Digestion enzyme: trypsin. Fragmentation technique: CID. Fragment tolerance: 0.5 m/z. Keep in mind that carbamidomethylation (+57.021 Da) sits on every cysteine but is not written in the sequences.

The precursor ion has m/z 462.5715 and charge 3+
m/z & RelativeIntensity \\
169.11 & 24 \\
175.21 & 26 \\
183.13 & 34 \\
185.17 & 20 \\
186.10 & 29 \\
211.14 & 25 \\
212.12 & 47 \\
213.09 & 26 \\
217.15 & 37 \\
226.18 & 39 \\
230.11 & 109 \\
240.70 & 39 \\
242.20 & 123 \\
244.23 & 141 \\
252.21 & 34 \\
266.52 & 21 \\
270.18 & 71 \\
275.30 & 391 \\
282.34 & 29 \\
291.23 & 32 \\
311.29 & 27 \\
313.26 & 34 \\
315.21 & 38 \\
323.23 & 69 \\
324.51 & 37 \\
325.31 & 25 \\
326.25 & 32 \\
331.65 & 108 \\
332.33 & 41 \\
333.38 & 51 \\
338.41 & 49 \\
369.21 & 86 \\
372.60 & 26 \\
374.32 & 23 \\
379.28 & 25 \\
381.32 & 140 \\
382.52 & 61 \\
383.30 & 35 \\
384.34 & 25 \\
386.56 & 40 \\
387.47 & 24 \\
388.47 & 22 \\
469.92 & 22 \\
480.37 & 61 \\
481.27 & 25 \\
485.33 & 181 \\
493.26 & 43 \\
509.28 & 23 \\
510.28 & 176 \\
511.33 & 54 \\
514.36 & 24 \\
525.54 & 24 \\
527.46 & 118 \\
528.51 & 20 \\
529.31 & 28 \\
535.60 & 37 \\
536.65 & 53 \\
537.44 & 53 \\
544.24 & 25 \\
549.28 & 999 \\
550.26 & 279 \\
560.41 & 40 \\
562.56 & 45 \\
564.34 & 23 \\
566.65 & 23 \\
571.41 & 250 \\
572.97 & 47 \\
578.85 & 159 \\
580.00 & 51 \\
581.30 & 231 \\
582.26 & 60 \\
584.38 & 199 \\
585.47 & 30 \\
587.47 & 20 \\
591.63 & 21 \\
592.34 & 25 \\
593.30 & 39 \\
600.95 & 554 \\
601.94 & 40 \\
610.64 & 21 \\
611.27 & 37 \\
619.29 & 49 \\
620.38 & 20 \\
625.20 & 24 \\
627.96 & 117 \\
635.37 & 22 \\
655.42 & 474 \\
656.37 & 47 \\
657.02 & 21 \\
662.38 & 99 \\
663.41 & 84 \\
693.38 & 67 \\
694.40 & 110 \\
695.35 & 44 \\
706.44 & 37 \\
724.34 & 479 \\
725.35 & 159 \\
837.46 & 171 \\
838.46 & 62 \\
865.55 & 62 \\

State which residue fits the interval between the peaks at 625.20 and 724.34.
Here the gap is 99.14, a match for valine (V) with its residue mass of 99.07.

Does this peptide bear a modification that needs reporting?
No, none.

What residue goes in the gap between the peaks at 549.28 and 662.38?
Delta = 113.10; match: leucine or isoleucine (L/I) (residue mass 113.08).

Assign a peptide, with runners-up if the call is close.
MINHEVLPNYR
ID confidence: 99%

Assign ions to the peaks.
175.21 y(1), 549.28 y(4), 275.30 y(4)^2+, 662.38 y(5), 331.65 y(5)^2+, 571.41 y(9)^2+, 627.96 y(10)^2+, 625.20 b(5), 724.34 b(6), 837.46 b(7), 381.32 y(6)^2+ or y(9)^3+, 550.26 y(4) 13C, 725.35 b(6) 13C, 838.46 b(7) 13C

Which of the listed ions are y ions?
y1, y4, y5, y9 and y10.

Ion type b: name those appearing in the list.
b5, b6 and b7.

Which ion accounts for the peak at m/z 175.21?
The signal at m/z 175.21 corresponds to y(1), namely the last residue (R), charge 1+.